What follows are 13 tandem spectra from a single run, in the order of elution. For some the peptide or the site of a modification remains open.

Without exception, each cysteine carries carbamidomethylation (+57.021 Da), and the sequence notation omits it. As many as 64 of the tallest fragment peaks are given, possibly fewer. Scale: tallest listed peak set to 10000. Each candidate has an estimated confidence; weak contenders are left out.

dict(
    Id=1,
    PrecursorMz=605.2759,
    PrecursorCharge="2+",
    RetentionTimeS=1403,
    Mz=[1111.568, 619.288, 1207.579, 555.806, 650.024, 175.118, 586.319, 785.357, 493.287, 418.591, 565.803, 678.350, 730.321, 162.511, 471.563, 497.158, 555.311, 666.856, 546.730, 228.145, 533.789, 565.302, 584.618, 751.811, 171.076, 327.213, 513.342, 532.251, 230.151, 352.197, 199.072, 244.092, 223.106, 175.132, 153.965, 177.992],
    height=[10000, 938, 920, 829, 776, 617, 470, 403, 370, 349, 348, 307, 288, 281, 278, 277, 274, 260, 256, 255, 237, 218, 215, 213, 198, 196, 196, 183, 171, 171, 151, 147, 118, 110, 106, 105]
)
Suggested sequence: ARVPS(ph)PSMER
Reliability: 0.90
Mods: phosphorylation on S5 | Formula: C46H81N16O18PS | Precursor error: -0.1 ppm | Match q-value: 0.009 | Observed mass: 1208.537 Da | Order not fixed by the main ion series: A1-R2, P4-S5, P6-E9
Ion assignments: 175.118: y1 +R; 619.288: y5; 228.145: b2 +AR; 327.213: b3 +V; 785.357: y7-H3PO4; 493.287: b5-H3PO4

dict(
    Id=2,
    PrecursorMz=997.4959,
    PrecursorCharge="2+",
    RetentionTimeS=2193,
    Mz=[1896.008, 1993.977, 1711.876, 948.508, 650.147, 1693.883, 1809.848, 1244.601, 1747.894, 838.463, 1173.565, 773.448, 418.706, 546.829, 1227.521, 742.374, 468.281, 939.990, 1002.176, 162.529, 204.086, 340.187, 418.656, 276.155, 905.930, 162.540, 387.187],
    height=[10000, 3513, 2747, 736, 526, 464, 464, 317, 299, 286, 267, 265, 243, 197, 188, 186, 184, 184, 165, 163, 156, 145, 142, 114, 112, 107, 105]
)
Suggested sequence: IAPLEKADS(ph)TDKQLQEK
Reliability: 0.60
Other candidates: IAPLEKADST(ph)DKQLQEK, 0.30
Same sequence; the site is what is uncertain.
Observed mass: 1992.977 Da
Ion assignments (top candidate): 276.155: y2 +EK; 773.448: y6; 1809.848: y15; 838.463: b8; 387.187: y3-NH3; 1173.565: y10-H3PO4; 1244.601: y11-H3PO4; 1711.876: y15-H3PO4; 948.508: precursor-H3PO4^2+; 1993.977: precursor; 340.187: internal PLE; 468.281: internal PLEK

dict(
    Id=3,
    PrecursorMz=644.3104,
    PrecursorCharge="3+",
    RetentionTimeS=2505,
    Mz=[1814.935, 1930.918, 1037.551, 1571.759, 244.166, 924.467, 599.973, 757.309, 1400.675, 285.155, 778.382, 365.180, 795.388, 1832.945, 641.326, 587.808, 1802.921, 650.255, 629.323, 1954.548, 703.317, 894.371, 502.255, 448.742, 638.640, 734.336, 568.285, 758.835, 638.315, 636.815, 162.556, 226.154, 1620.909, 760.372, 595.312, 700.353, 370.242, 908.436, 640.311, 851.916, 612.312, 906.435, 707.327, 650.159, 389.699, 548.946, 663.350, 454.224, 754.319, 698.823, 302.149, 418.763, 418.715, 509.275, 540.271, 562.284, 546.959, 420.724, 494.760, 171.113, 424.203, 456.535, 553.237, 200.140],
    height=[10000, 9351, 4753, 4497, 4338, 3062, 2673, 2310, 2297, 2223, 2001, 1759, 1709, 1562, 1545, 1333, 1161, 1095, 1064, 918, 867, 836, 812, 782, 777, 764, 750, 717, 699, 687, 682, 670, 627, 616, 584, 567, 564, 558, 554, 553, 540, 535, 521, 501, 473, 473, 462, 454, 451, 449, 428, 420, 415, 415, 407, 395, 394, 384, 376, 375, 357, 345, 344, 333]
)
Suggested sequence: LGNLQHNFIHTTGSS(ph)PK
Reliability: 0.75
Other candidates: LGNLQHNFIHT(ph)TGSSPK, 0.10; LGNLQHNFIHTTGS(ph)SPK, 0.05
Same sequence; the site is what is uncertain.
Observed mass: 1929.909 Da
Ion assignments (top candidate): 244.166: y2 +PK; 757.309: y7; 894.371: y8 +H; 703.317: y12^2+; 171.113: b2 +LG; 285.155: b3 +N; 663.350: b6 +LQH; 924.467: b8 +NF; 1037.551: b9 +I; 587.808: b10^2+ +H; 226.154: y2-H2O; 758.835: y13-NH3^2+; 509.275: b5-NH3; 760.372: b7-NH3; 454.224: b8-NH3^2+; 629.323: b11-H2O^2+; 795.388: b15-H3PO4^2+; 638.640: precursor-NH3^3+; 1930.918: precursor

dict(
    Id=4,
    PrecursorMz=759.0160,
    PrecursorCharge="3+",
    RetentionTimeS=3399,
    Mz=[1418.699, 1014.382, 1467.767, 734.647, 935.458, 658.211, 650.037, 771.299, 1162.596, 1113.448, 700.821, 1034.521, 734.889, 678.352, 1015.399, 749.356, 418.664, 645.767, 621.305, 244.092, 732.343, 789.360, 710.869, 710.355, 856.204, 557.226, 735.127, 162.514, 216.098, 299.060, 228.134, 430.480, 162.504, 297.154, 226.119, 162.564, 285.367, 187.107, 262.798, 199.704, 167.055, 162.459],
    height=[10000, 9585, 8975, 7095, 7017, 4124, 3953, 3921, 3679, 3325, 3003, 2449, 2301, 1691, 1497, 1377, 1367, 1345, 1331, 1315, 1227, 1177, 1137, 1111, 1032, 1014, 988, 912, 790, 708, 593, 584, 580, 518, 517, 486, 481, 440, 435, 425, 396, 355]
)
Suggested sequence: M(ox)HDEEIQDVQVSVQSQQMK
Reliability: 0.90
Mods: oxidation on M1 | Formula: C92H151N27O36S2 | Precursor error: +0.2 ppm | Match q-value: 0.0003 | Observed mass: 2274.026 Da | Order not fixed by the main ion series: M1-E5, Q7-D8, S12-V13, S15-K19
Ion assignments: 621.305: y5; 749.356: y6 +Q; 935.458: y8 +SV; 1034.521: y9 +V; 1162.596: y10 +Q; 658.211: b5; 771.299: b6 +I; 1014.382: b8 +QD; 1113.448: b9 +V; 557.226: b9^2+; 732.343: y6-NH3; 187.107: internal VS; 216.098: internal QS; 228.134: internal VQ; 244.092: internal QD

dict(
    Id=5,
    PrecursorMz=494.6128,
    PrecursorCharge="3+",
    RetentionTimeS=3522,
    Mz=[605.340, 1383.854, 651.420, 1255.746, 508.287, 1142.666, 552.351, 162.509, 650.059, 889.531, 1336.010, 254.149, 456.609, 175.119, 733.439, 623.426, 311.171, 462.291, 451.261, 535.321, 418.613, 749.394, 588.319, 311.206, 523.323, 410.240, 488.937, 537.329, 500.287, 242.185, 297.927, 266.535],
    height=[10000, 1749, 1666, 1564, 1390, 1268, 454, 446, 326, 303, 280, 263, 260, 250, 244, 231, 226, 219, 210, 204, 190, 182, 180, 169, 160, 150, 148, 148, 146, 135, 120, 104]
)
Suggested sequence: KLS(ph)ALGVKPGLYR
Reliability: 0.99
Mods: phosphorylation on S3 | Formula: C65H113N18O19P | Precursor error: -0.1 ppm | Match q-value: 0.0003 | Source protein: Rho GTPase-activating protein 35 (LOC113058590, A0A6P6LG05) | Position in protein: 1169-1181 | Observed mass: 1480.817 Da | Order not fixed by the main ion series: K1-L2, A4-L5, G6-V7, L11-Y12
Ion assignments: 175.119: y1 +R; 451.261: y3 +LY; 508.287: y4 +G; 605.340: y5 +P; 733.439: y6 +K; 889.531: y8 +GV; 537.329: y10^2+ +AL; 242.185: b2 +KL; 749.394: b7; 588.319: y5-NH3; 1142.666: y11-H3PO4; 1255.746: y12-H3PO4; 311.206: b3-H3PO4; 552.351: b6-H3PO4; 651.420: b7-H3PO4; 488.937: precursor-NH3^3+

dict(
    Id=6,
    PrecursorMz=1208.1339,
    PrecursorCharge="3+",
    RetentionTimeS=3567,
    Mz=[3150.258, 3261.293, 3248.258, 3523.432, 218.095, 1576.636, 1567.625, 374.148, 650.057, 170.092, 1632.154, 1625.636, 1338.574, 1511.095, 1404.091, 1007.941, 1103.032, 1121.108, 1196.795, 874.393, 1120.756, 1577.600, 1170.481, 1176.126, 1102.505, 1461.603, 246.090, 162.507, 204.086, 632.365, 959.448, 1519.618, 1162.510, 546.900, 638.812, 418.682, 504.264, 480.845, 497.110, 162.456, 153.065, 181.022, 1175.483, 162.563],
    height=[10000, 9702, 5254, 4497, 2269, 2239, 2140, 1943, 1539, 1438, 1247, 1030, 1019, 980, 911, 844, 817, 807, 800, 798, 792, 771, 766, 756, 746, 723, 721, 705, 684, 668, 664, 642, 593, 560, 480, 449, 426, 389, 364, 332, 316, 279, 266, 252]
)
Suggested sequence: NMQGGDDDDDEEGETGLT(ph)EEEKEEEEKEVEK
Reliability: 0.80
Other candidates: NMQGGDDDDDEEGET(ph)GLTEEEKEEEEKEVEK, 0.10
Same sequence; the site is what is uncertain.
Source protein: Synaptotagmin (LOC113050156, A0A6P6K9U6) | Position in protein: 120-150 | Observed mass: 3621.380 Da
Ion assignments (top candidate): 504.264: y4; 632.365: y5 +K; 638.812: y10^2+; 1007.941: y16^2+; 246.090: b2 +NM; 374.148: b3 +Q; 1102.505: y19-H3PO4^2+; 1404.091: y24-H3PO4^2+; 1461.603: y25-H3PO4^2+; 1511.095: b27-H3PO4^2+; 218.095: a2; 1175.483: precursor-H3PO4^3+

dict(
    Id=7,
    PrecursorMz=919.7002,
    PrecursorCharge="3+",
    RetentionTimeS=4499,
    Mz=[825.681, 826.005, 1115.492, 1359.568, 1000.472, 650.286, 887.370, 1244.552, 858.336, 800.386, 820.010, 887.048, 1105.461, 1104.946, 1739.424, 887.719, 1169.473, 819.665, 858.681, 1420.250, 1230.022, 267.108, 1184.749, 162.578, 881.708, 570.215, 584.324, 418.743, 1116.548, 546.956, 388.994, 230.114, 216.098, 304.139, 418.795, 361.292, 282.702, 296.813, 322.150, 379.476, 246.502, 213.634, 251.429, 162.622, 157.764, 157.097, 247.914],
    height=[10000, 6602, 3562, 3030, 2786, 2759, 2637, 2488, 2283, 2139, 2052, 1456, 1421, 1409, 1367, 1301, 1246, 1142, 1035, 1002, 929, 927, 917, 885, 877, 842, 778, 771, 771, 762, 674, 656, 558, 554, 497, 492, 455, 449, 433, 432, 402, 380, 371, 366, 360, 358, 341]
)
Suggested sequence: SPHESSESFS(ph)DKDEDEATDYVFR
Reliability: 0.25
Other candidates: SPHESSES(ph)FSDKDEDEATDYVFR, 0.20; SPHESS(ph)ESFSDKDEDEATDYVFR, 0.20; SPHES(ph)SESFSDKDEDEATDYVFR, 0.20
Same sequence; the site is what is uncertain.
Source protein: Small G protein signaling modulator 1 (sgsm1b, A0A6P6Q9U4) | Position in protein: 672-694 | Observed mass: 2756.079 Da
Ion assignments (top candidate): 584.324: y4; 800.386: y6 +TD; 1000.472: y8 +EA; 1115.492: y9 +D; 1244.552: y10 +E; 1359.568: y11 +D; 858.336: y21^3+; 322.150: b3 +SPH; 1104.946: y19-H3PO4^2+; 304.139: b3-H2O; 1169.473: b21-H3PO4^2+; 157.097: a2; 887.048: precursor-H3PO4^3+

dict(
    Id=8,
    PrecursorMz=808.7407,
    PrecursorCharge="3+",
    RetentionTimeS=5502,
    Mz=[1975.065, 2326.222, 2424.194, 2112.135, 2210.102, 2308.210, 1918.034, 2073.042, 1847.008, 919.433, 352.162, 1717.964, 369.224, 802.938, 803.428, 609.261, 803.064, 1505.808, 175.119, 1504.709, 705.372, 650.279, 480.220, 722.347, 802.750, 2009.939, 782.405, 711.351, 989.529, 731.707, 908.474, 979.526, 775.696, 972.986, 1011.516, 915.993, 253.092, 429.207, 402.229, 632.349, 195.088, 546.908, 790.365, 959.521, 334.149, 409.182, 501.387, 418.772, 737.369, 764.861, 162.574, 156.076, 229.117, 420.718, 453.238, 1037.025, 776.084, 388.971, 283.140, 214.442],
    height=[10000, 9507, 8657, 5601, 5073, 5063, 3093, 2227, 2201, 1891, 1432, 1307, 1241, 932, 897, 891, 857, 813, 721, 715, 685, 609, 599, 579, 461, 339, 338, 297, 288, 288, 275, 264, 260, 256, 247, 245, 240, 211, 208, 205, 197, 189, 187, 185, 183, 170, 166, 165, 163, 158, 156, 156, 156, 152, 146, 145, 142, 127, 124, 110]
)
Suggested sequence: VDHGAEIVIETLRLS(ph)GGTSPHR
Reliability: 0.65
Other candidates: VDHGAEIVIET(ph)LRLSGGTSPHR, 0.25
Same sequence; the site is what is uncertain.
Source protein: Microtubule-associated protein (LOC113108378, A0A6P6Q501) | Position in protein: 1659-1680 | Observed mass: 2423.200 Da
Ion assignments (top candidate): 175.119: y1 +R; 711.351: y7; 908.474: y16^2+; 2073.042: y19 +GAE; 1037.025: y19^2+; 2210.102: y20 +H; 737.369: y20^3+; 352.162: b3 +VDH; 409.182: b4 +G; 480.220: b5 +A; 609.261: b6 +E; 722.347: b7 +I; 632.349: y12-H3PO4^2+; 1505.808: y14-H3PO4; 802.938: y15-H3PO4^2+; 1717.964: y16-H3PO4; 1847.008: y17-H3PO4; 1975.065: y19-H3PO4; 2112.135: y20-H3PO4; 334.149: b3-H2O; 915.993: b18-H3PO4^2+; 776.084: precursor-H3PO4^3+; 803.064: precursor-NH3^3+; 2424.194: precursor; 195.088: internal HG; 253.092: internal DH

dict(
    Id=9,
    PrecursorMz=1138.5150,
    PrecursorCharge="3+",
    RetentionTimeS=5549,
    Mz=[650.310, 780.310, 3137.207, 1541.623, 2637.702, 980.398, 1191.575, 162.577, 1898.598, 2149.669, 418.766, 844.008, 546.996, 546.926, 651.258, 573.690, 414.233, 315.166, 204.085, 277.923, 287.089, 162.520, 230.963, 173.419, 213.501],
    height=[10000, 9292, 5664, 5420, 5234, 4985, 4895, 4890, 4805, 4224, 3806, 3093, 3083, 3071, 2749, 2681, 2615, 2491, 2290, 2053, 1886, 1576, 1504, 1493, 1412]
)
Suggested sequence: NSIVTS(ph)PKGNLPSPALESSDSSNATVEDEEMK
Reliability: 0.50
Other candidates: NSIVT(ph)SPKGNLPSPALESSDSSNATVEDEEMK, 0.10
Same sequence; the site is what is uncertain.
Observed mass: 3412.523 Da
Ion assignments (top candidate): 651.258: y5; 780.310: y6 +E; 1541.623: y14; 315.166: b3 +NSI; 414.233: b4 +V; 1191.575: b11

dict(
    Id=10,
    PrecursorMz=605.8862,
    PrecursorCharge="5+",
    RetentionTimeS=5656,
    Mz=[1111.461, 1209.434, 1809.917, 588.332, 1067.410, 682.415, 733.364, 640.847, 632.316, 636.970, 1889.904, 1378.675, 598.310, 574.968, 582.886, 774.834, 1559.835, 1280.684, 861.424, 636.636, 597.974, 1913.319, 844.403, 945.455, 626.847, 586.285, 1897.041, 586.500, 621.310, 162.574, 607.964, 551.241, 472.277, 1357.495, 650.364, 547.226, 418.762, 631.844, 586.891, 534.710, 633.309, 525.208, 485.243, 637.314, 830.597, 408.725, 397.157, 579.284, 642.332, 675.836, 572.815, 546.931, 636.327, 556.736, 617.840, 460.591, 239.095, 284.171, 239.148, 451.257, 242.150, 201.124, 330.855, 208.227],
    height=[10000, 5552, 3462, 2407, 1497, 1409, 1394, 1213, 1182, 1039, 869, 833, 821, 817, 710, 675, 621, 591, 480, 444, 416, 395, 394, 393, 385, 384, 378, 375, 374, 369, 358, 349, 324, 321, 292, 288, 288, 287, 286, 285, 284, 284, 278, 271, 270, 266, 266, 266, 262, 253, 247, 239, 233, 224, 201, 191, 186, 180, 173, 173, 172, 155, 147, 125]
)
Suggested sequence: VRPS(ph)SIGHLVDHVIDDSPCQTFSNHK
Reliability: 0.45
Other candidates: VRPSS(ph)IGHLVDHVIDDSPCQTFSNHK, 0.45
Same sequence; the site is what is uncertain.
Observed mass: 3024.395 Da
Ion assignments (top candidate): 284.171: y2 +HK; 485.243: y4 +SN; 632.316: y5 +F; 733.364: y6 +T; 861.424: y7 +Q; 774.834: y13^2+; 621.310: b11^2+; 1378.675: b12 +H; 636.636: b17^3+; 844.403: y7-NH3; 551.241: y9-NH3^2+; 239.148: b2-NH3; 408.725: b8-H3PO4^2+; 1280.684: b12-H3PO4; 640.847: b12-H3PO4^2+; 1809.917: b17-H3PO4; 1889.904: b17-H2O; 945.455: b17-H2O^2+; 586.285: precursor-H3PO4^5+

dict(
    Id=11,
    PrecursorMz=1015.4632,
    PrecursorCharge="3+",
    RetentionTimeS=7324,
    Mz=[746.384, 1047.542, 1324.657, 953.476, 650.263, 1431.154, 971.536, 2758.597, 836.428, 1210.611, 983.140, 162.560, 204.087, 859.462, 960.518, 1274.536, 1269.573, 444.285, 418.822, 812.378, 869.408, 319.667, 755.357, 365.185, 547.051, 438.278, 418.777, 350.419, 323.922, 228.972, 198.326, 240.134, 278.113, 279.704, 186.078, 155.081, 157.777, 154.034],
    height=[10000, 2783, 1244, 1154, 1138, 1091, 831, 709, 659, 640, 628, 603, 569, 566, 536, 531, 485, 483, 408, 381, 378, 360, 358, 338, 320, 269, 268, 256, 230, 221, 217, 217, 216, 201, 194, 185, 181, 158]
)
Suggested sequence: IS(ph)LNDEEEEKGPEGLNYSTLPGNIMSK
Reliability: 0.90
Mods: phosphorylation on S2 | Formula: C126H203N32O51PS | Precursor error: -1.8 ppm | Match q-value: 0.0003 | Observed mass: 3043.368 Da | Order not fixed by the main ion series: I1-E9, K10-L15, P21-I24, M25-K27
Ion assignments: 365.185: y3 +MSK; 746.384: y7; 859.462: y8 +L; 960.518: y9 +T; 1047.542: y10 +S; 1210.611: y11 +Y; 1324.657: y12 +N; 953.476: y18^2+; 155.081: internal GP; 278.113: internal NY

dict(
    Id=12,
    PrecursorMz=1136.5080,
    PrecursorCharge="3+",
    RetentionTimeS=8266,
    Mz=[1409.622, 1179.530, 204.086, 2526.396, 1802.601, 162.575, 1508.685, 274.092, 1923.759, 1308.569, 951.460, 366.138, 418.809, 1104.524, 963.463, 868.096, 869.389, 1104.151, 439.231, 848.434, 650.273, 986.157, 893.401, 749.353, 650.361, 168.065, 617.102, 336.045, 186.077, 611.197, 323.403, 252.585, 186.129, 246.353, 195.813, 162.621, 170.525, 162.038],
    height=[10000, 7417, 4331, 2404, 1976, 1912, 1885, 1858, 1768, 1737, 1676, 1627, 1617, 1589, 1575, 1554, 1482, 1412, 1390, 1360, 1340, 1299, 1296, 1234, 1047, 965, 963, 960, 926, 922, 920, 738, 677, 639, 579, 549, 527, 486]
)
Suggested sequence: KPRPS(ph)SVDNLTNEMSYVTESEDVFYTYR
Reliability: 0.25
Other candidates: KPRPSS(ph)VDNLTNEMSYVTESEDVFYTYR, 0.25; KPRPSSVDNLTNEMS(ph)YVTESEDVFYTYR, 0.25; KPRPSSVDNLT(ph)NEMSYVTESEDVFYTYR, 0.10
Same sequence; the site is what is uncertain.
Observed mass: 3406.502 Da
Ion assignments (top candidate): 439.231: y3 +TYR; 749.353: y5 +FY; 848.434: y6 +V; 963.463: y7 +D; 1179.530: y9 +SE; 1308.569: y10 +E; 1409.622: y11 +T; 1508.685: y12 +V

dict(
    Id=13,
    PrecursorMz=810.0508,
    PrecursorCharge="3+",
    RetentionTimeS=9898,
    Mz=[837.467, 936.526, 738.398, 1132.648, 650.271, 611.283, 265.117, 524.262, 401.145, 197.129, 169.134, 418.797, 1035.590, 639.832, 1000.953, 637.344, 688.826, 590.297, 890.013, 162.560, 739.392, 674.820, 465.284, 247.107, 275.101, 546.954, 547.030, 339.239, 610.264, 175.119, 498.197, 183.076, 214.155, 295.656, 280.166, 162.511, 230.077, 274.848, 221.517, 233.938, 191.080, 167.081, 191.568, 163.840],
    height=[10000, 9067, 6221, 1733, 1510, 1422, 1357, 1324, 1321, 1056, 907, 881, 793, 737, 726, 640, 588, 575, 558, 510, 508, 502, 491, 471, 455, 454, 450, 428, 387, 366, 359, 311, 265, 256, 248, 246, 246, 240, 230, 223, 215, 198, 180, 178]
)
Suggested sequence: EYGS(ph)PLKPYT(ph)PVVVTLWYR
Reliability: 0.75
Other candidates: EYGS(ph)PLKPY(ph)TPVVVTLWYR, 0.10
Same sequence; the site is what is uncertain.
Observed mass: 2427.131 Da
Ion assignments (top candidate): 175.119: y1 +R; 524.262: y3 +WY; 637.344: y4 +L; 738.398: y5 +T; 837.467: y6 +V; 936.526: y7 +V; 1035.590: y8 +V; 1132.648: y9 +P; 275.101: b2-H2O; 265.117: a2; 169.134: internal PV-CO; 197.129: internal PV; 339.239: internal PLK

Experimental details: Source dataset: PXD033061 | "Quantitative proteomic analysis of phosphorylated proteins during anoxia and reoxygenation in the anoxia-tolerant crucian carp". Derived from Carassius carassius. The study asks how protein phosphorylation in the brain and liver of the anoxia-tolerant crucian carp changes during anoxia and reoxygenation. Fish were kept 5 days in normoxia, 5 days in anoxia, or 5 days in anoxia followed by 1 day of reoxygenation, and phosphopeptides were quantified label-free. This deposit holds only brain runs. Conditions of this sample: material: brain; extract: phosphopeptides (TiO2 enrichment). Proteins were cut into peptides with trypsin. MS instrument: Q Exactive.